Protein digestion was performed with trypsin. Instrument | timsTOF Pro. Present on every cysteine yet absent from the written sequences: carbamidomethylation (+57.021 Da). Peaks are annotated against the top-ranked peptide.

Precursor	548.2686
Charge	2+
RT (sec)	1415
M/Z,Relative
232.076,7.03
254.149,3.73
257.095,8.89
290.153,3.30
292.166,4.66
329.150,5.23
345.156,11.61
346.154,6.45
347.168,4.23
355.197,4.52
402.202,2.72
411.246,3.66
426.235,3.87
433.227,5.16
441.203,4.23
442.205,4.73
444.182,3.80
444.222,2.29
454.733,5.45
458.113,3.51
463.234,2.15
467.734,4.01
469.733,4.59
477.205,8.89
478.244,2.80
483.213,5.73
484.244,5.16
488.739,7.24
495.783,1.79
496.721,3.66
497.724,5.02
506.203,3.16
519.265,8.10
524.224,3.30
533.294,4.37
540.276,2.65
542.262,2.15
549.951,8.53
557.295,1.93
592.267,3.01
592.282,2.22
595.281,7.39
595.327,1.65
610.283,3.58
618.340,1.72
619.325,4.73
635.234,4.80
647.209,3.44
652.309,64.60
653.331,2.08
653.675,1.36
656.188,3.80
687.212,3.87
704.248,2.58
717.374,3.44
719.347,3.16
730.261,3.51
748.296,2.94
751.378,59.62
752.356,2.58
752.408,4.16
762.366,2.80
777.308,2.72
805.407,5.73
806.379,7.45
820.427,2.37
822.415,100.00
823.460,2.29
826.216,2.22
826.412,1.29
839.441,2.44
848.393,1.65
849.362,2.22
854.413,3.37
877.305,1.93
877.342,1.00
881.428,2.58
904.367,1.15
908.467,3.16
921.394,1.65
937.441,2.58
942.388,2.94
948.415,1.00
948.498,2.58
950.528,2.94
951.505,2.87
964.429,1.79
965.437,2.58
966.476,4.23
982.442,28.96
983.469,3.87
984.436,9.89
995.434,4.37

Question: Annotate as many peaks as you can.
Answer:
  232.076 int(CA)
  345.156 b3
  444.222 b4
  477.205 y4-NH3
  483.213 y9-NH3^2+
  595.281 y5
  652.309 y6
  751.378 y7
  822.415 y8
  964.429 y9-H2O
  982.442 y9

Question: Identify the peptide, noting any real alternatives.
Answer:
  ICAVGTTSMR, high, 99%

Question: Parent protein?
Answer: S-adenosylmethionine:tRNA ribosyltransferase-isomerase (queA, A5FMM5), residues 257 to 266.